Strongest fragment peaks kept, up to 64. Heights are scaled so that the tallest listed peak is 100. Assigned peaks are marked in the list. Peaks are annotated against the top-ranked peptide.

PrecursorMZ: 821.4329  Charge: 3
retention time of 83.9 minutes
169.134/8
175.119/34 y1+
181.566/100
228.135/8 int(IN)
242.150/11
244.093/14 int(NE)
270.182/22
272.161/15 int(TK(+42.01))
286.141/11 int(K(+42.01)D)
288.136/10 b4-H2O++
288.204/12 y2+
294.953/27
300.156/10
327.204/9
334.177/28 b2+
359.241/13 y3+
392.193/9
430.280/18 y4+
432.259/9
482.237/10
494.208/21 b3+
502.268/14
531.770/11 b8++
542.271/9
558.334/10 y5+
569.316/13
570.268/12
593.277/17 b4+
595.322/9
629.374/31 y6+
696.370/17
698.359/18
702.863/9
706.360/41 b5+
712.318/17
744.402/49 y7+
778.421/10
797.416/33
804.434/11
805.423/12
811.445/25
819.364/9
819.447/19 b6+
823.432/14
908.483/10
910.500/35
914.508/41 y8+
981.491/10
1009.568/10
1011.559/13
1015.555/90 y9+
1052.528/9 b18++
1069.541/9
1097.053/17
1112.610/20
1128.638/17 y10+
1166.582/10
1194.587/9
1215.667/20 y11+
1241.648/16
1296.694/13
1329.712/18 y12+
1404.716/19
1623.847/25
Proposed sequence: YK(+42.01)C(+57.02)VIINEANSLTK(+42.01)DAQAALR
Confidence in the match: 0.90
PTMs: acetylation on K2, carbamidomethylation on C3 and acetylation on K14; Chemical formula: C106H176N30O35S; Calculated mass: 2461.2635 Da; Mass error: +5.4 ppm; Bonds covered: 18 of 20; Protein match: Replication factor C subunit 5 (RFC5, P38251); Protein's organism: Saccharomyces cerevisiae; Neutral mass: 2461.277 Da

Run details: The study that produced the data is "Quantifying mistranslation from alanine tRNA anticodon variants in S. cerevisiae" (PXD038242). The sample material stems from Saccharomyces cerevisiae. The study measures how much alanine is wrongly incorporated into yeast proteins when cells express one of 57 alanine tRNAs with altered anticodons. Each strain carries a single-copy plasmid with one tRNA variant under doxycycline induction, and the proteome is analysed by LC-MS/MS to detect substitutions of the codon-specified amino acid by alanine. Recorded for this sample: material: cells; medium: medium lacking leucine and uracil. Protease used: trypsin. Fragment spectra were generated by HCD and measured on Orbitrap Eclipse.